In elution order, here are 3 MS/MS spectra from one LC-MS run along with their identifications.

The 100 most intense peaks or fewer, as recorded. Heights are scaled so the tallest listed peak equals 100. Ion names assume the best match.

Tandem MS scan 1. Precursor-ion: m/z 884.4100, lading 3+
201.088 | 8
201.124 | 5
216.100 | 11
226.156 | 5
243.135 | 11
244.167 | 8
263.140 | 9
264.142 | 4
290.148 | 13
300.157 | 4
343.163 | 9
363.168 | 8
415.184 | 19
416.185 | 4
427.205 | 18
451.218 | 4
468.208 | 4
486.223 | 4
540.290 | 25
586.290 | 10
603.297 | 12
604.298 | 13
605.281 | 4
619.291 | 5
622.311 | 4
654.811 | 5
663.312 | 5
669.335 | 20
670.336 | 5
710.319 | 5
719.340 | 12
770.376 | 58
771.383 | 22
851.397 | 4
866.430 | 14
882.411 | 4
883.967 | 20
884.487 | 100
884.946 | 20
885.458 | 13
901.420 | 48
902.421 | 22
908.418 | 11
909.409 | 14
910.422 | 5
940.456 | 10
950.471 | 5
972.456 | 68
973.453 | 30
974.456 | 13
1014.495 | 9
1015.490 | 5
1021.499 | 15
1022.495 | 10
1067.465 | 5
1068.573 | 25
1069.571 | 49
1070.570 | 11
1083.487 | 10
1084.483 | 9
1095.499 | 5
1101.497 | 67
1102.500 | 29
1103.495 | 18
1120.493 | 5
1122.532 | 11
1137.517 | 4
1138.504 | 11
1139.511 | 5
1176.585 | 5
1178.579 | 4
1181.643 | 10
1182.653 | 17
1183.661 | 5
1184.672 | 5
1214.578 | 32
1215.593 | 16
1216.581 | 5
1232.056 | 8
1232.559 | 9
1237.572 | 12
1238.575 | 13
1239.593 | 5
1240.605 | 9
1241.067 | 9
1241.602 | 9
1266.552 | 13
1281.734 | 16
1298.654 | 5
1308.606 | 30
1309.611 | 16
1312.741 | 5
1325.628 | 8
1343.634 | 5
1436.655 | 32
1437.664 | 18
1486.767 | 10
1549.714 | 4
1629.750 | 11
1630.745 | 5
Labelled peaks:
201.088	EA internal
243.135	LE internal
290.148	y2
300.157	b3
343.163	DIN internal
415.184	b4
416.185	b4 isotope
427.205	y3
451.218	y7++
540.290	y4
619.291	b11++
654.811	b12++
663.312	y11-NH3++
669.335	y5
670.336	y5 isotope
710.319	b13-NH3++
770.376	y6
771.383	y6 isotope
866.430	b16-H2O++
901.420	y7
902.421	y7 isotope
908.418	b8
940.456	y16++
972.456	y8
973.453	y8 isotope
974.456	y8 2nd isotope
1021.499	b9
1022.495	b9 isotope
1083.487	y9-H2O
1084.483	y9-H2O isotope
1101.497	y9
1102.500	y9 isotope
1103.495	y9 2nd isotope
1122.532	b10
1214.578	y10
1232.056	y21-NH3++
1232.559	y21-NH3++ isotope
1237.572	b11
1238.575	b22++
1308.606	b12
1309.611	b12 isotope
1325.628	y11-NH3
1436.655	b13
1437.664	b13 isotope
1629.750	y14
1630.745	y14 isotope
What it could be:
1. AVEDINEHITDAQLEAMTELHDR as its M+1 isotope, 0.90
Theoretical neutral mass: 2649.2341 Da
Explained intensity: 58%
Source protein: STE20-like serine/threonine-protein kinase (SLK, Q9H2G2)
Organism: Homo sapiens
Precursor neutral mass: 2650.208 Da (M+1 peak)
Residues the ladder does not order: A1-E3, I5-E7

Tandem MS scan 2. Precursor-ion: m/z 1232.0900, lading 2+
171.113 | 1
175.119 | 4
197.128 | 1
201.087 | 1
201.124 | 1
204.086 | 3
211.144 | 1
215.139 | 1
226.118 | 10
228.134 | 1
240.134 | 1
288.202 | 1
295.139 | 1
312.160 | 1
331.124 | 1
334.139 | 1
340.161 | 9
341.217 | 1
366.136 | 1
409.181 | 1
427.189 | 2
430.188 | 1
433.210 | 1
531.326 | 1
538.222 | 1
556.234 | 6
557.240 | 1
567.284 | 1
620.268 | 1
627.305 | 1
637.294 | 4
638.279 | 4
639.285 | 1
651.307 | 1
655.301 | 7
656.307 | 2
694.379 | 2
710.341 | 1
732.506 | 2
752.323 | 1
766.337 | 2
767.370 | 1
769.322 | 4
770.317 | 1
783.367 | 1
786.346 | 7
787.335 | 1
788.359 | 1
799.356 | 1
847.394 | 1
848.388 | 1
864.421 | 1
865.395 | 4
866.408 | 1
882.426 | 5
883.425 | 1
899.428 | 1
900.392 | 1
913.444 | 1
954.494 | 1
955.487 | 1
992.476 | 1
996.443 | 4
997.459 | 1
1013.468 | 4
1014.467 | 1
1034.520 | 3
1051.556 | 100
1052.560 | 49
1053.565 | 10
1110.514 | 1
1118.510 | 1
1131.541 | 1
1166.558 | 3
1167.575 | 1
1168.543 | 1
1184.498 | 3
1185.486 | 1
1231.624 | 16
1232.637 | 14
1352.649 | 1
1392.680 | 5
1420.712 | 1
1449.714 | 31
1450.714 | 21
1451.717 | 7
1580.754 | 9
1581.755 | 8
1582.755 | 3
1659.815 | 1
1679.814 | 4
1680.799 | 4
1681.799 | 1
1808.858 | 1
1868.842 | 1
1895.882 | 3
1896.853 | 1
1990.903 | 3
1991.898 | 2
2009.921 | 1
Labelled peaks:
175.119	y1
226.118	PQ internal
228.134	b2
288.202	y2
331.124	NSE internal
340.161	NPQ internal
427.189	PQNS internal
430.188	NSEV internal
531.326	y5
556.234	PQNSE internal
557.240	PQNSE internal isotope
567.284	b5
637.294	b6-NH3
655.301	PQNSEV internal
656.307	PQNSEV internal isotope
694.379	y6
766.337	b7-NH3
783.367	b7
864.421	b8-H2O
865.395	b8-NH3
882.426	b8
883.425	b8 isotope
954.494	y8
996.443	b9-NH3
1013.468	b9
1014.467	b9 isotope
1034.520	y9-NH3
1051.556	y9
1052.560	y9 isotope
1053.565	y9 2nd isotope
1110.514	b10
1352.649	y11
1449.714	y12
1450.714	y12 isotope
1451.717	y12 2nd isotope
1580.754	y13
1581.755	y13 isotope
1582.755	y13 2nd isotope
1679.814	y14
1808.858	y15
1895.882	y16
2009.921	y17
What it could be:
1. LNPQNSEVMPWDPPYYSGVIR as its M+1 isotope, 0.90
Theoretical neutral mass: 2461.1736 Da
Explained intensity: 74%
Source protein: Mitochondrial intermediate peptidase (MIPEP, Q99797)
Organism: Homo sapiens
Precursor neutral mass: 2462.165 Da (M+1 peak)
Residues the ladder does not order: L1-N2, P3-Q4, W11-D12, P14-Y15, S17-V19

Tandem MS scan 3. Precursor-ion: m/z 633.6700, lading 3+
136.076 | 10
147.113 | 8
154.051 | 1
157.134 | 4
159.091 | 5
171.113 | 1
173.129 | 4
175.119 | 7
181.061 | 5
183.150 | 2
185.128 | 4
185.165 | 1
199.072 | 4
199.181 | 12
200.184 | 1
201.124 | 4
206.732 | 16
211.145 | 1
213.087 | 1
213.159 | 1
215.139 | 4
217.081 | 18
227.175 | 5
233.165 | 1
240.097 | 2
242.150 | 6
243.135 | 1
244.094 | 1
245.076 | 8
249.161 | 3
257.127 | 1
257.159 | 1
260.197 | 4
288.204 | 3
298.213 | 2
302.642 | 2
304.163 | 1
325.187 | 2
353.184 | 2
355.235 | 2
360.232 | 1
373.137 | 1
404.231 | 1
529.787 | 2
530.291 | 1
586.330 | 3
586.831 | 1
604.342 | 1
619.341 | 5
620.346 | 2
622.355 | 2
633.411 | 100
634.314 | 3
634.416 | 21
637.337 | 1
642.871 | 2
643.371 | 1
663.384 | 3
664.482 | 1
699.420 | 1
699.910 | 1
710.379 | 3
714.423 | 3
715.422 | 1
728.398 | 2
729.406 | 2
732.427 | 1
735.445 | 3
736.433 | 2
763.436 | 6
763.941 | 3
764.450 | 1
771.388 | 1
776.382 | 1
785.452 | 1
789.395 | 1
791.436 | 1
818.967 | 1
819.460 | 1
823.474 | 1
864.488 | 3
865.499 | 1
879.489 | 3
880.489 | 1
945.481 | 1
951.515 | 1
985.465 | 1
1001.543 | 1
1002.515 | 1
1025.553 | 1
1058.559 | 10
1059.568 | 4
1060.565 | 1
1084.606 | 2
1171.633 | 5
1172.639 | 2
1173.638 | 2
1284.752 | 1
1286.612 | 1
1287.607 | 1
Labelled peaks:
147.113	y1
217.081	a2
242.150	GAL internal
245.076	b2
257.127	QGA internal
260.197	y2
298.213	ALL internal
355.235	GALL internal
373.137	b3
529.787	y9++
530.291	y9++ isotope
586.330	y10++
586.831	y10++ isotope
604.342	y5-H2O
622.355	y5
642.871	y11++
643.371	y11++ isotope
699.420	y12++
735.445	y6
763.436	y14++
763.941	y14++ isotope
818.967	y15-NH3++
864.488	y7
865.499	y7 isotope
1001.543	y8
1058.559	y9
1059.568	y9 isotope
1060.565	y9 2nd isotope
1171.633	y10
1172.639	y10 isotope
1173.638	y10 2nd isotope
1284.752	y11
What it could be:
1. DEQGALLLGHELQSFLK as its M+1 isotope, 0.90
Theoretical neutral mass: 1896.9945 Da
Explained intensity: 28%
Source protein: HMG domain-containing protein 4 (HMGXB4, Q9UGU5)
Organism: Homo sapiens
Precursor neutral mass: 1897.988 Da (M+1 peak)
Residues the ladder does not order: D1-E2, G4-A5, Q13-F15

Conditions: Source organism: Homo sapiens. Recorded for this sample: strain: OVISE; material: cultured cells; genotype: ARID1A mutant with tet-inducible wild-type ARID1A; treatment: vehicle (DMSO); time: 96 h; medium: RPMI 1640 with 10% fetal calf serum. Digested with trypsin. Peptides were fragmented with HCD.